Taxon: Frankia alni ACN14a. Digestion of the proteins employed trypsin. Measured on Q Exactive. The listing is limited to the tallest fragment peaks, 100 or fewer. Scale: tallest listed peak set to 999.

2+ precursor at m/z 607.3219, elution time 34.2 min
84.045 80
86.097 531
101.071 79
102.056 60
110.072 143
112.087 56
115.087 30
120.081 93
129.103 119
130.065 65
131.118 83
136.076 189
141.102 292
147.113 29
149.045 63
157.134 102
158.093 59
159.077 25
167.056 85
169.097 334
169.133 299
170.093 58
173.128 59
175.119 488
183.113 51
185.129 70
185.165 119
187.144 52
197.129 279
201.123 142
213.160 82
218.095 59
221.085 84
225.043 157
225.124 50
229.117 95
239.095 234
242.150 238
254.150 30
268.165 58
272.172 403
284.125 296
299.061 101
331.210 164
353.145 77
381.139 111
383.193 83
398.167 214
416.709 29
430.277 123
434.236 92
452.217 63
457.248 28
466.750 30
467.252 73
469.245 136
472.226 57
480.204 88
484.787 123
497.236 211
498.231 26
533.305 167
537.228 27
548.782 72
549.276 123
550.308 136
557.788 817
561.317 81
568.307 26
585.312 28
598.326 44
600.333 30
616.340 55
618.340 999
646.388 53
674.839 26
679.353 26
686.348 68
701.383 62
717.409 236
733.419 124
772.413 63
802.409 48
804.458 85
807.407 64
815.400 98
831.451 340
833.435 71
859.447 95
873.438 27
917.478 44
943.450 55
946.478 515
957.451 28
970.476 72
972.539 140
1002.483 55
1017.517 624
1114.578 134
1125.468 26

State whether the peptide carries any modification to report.
Nope.

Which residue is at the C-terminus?
That is arginine (R).

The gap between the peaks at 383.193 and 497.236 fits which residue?
The separation is 114.043, consistent with asparagine (N) at residue mass 114.043.

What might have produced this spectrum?
VPADNVGMVGVR
P(correct): 99%

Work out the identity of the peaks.
618.340,y6
557.788,y11++
1017.517,y10
946.478,y9
175.119,y1
831.451,y8
169.097,int(PA)
169.133,a2
284.125,int(PAD)
141.102,int(PA-CO)
197.129,b2
717.409,y7
398.167,int(PADN)
497.236,b5
331.210,y3
469.245,a5
1114.578,y11
430.277,y4
549.276,y11-NH3++
480.204,b5-NH3
383.193,b4
561.317,y5
548.782,y11-H2O++
158.093,y1-NH3
268.165,b3
112.087,immonium R-NH3
Probable co-eluting peptide: TLREADEQAASIVSTAR (3+, m/z 606.65): y4 434.236, y5 533.305, y6 646.388, b6 686.348, y7 733.419, y8 804.458, b8 943.450